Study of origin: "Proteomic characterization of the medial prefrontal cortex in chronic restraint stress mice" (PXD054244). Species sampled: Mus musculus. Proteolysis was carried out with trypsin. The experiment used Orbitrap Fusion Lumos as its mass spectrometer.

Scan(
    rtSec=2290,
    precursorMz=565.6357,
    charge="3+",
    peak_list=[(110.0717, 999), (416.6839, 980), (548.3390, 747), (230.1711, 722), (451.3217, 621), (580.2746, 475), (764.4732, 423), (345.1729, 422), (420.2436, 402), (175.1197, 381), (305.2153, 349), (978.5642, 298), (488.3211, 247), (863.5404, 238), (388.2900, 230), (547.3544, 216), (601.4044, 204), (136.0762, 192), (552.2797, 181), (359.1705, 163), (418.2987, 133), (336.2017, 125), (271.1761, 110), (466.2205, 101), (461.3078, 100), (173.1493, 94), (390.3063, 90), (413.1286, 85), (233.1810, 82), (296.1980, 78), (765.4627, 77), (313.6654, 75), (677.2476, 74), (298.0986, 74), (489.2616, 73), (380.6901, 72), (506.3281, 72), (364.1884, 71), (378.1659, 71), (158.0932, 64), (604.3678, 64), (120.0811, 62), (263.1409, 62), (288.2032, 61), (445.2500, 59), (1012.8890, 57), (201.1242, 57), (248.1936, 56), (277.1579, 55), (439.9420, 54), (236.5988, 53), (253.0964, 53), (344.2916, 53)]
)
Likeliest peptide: [TMTpro]-DC[Carbamidomethyl]HDVYISLIR
Assignment confidence: 0.99
Formula: C68[13C]7H120N18[15N]2O22S
Monoisotopic mass: 1693.8782 Da
Intensity explained: 58%
Backbone bonds with an ion: 9 of 10
Protein: Phosphatidylinositol-3-phosphate phosphatase MTMR7 (Mtmr7, Q9Z2C9)
Residues: 89-99
Neutral mass: 1693.885 Da
Order not shown by the fragments: S8-L9
Fragment assignments: 110.0717 (Imm-H) | 136.0762 (Imm-Y) | 158.0932 (y1-NH3) | 175.1197 (y1) | 201.1242 (internal IS) | 253.0964 (internal HD) | 263.1409 (internal VY) | 271.1761 (y2-NH3) | 277.1579 (internal YI) | 288.2032 (y2) | 298.0986 (internal C[Carbamidomethyl]H) | 305.2153 (cleaved tag) | 359.1705 (b3++) | 364.1884 (internal YIS) | 378.1659 (internal DVY) | 413.1286 (internal C[Carbamidomethyl]HD) | 416.6839 (b4++) | 420.2436 (b1) | 466.2205 (b5++) | 488.3211 (y4) | 552.2797 (a2) | 580.2746 (b2) | 601.4044 (y5) | 764.4732 (y6) | 863.5404 (y7) | 978.5642 (y8)